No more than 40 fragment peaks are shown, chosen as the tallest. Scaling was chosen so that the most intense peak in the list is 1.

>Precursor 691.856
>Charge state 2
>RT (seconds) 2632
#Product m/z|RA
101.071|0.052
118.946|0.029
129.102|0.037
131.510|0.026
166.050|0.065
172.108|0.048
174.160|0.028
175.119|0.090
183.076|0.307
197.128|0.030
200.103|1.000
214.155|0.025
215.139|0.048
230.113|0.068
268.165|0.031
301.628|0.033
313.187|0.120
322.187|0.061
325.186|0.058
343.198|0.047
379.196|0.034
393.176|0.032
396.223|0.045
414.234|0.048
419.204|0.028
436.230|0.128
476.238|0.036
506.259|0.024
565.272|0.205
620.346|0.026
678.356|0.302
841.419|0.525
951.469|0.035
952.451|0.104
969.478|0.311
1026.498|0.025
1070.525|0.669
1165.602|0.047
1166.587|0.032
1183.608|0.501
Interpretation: AQLTQYIENFR
Chance of being right: 0.99
Mods: none
From protein: Apolipoprotein A-I L homeolog precursor (apoa1.L, Q7ZYS5)
Protein positions: 210-220
Protein's organism: Xenopus laevis
Neutral mass: 1381.697 Da
Assignments:
* 101.071 = immonium Q
* 172.108 = a2
* 175.119 = y1
* 183.076 = b2-17
* 197.128 = internal LT-18
* 200.103 = b2
* 215.139 = internal LT
* 230.113 = internal TQ
* 313.187 = b3
* 322.187 = y2
* 325.186 = internal QLT-18
* 343.198 = internal QLT
* 393.176 = internal TQY
* 396.223 = b4-18
* 414.234 = b4
* 419.204 = y3-17
* 436.230 = y3
* 476.238 = y7-18^2
* 506.259 = internal LTQY
* 565.272 = y4
* 678.356 = y5
* 841.419 = y6
* 951.469 = y7-18
* 952.451 = y7-17
* 969.478 = y7
* 1070.525 = y8
* 1165.602 = y9-18
* 1166.587 = y9-17
* 1183.608 = y9

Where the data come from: The sample is from Xenopus laevis. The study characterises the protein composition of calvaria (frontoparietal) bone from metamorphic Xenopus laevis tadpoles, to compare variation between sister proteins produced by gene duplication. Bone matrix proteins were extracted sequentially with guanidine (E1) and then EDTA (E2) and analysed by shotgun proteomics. Sample details: material: calvaria bone (frontoparietal); time: stage NF60 (metamorphic tadpole). The peptides come from proteins digested with trypsin. The instrument in this experiment was Q Exactive HF-X; ions were fragmented by HCD.